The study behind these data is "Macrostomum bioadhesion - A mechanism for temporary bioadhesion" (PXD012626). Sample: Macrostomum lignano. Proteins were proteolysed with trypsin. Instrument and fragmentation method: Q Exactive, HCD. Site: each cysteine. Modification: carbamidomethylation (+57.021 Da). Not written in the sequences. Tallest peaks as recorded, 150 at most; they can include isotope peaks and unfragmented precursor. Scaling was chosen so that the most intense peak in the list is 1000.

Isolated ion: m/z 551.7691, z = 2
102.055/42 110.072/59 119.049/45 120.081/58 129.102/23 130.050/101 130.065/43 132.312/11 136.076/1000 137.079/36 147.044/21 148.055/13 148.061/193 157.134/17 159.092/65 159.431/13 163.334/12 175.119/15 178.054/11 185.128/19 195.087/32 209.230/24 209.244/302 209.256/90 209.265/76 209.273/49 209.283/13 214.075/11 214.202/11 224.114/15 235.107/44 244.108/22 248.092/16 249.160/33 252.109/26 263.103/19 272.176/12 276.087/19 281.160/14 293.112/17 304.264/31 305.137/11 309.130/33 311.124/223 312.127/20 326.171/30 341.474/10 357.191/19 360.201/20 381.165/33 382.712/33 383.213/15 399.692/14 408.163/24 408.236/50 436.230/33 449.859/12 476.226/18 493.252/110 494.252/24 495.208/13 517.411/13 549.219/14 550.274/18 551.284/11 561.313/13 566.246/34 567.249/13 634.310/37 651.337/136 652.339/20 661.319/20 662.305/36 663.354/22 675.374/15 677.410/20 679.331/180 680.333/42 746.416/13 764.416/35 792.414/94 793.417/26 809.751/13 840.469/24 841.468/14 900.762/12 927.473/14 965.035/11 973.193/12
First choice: LANHGWIYE (prob. 0.99)
Chemical formula: C52H71N13O14 | Calculated mass: 1101.5243 Da | Precursor mass error: -0.6 ppm | Bond coverage: 6 of 8 | Order taken from the database: L1-A2, N3-H4
Peak assignments: 102.06 = imm E, 110.07 = imm H, 130.05 = y1-H2O, 136.08 = imm Y, 137.08 = imm Y 13C, 148.06 = y1, 157.13 = a2, 159.09 = imm W, 185.13 = b2, 195.09 = internal HG, 224.11 = internal NH-CO, 244.11 = internal GW, 252.11 = internal NH, 281.16 = b3-H2O, 293.11 = y2-H2O, 309.13 = internal NHG, 311.12 = y2, 312.13 = y2 13C, 357.19 = internal GWI, 381.17 = internal HGW, 408.24 = a4, 436.23 = b4, 476.23 = b5-NH3, 493.25 = b5, 494.25 = internal HGWI, 495.21 = internal NHGW, 651.34 = a6, 652.34 = a6 13C, 661.32 = b6-H2O, 662.31 = b6-NH3, 679.33 = b6, 680.33 = b6 13C, 764.42 = a7, 792.41 = b7, 793.42 = b7 13C